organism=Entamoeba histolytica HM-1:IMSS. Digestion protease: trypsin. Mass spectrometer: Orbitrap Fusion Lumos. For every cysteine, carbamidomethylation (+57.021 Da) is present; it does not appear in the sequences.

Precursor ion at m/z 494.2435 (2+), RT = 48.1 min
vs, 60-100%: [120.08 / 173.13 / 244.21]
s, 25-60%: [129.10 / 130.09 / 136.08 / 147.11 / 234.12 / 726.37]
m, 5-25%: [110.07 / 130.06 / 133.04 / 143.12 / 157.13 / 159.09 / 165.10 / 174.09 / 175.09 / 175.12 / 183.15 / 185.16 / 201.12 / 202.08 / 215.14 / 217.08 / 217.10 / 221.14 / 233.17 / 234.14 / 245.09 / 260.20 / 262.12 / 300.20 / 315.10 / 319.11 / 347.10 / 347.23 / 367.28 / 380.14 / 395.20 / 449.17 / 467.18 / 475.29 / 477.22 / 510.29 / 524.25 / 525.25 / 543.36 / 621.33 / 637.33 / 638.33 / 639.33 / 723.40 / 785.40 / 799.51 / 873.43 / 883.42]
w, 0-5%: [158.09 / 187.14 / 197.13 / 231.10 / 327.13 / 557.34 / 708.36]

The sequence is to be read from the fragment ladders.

The 2+ precursor at m/z 494.2435 corresponds to a neutral mass of 986.472 Da.

Beginning at water plus a proton (19.018), read the y ions from the C-terminus:
y1 147.11: +128.09 = K
y2 260.20: +113.09 = L/I
y3 347.23: +87.03 = S
y4 510.29: +163.06 = Y
y5 639.33: +129.04 = E
y6 726.37: +87.04 = S
y7 873.43: +147.06 = F
The last y ion falls 114.05 short of MH+, which corresponds to N

matched_peptide = NFSEYSLK; calculated_mass = 986.471 Da. The masses do not tell L from I, so that choice is not read from the ladders.

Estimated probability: 0.99
Identified fragments: 120.08 [immonium F] | 129.10 [y1-H2O] | 130.09 [y1-NH3] | 136.08 [immonium Y] | 147.11 [y1] | 173.13 [int SL-CO] | 201.12 [int SL] | 217.08 [int SE] | 234.12 [a2] | 245.09 [b2-NH3] | 260.20 [y2] | 262.12 [b2] | 347.23 [y3] | 380.14 [int SEY] | 467.18 [int SEYS] | 510.29 [y4] | 621.33 [y5-H2O] | 639.33 [y5] | 708.36 [y6-H2O] | 726.37 [y6] | 873.43 [y7]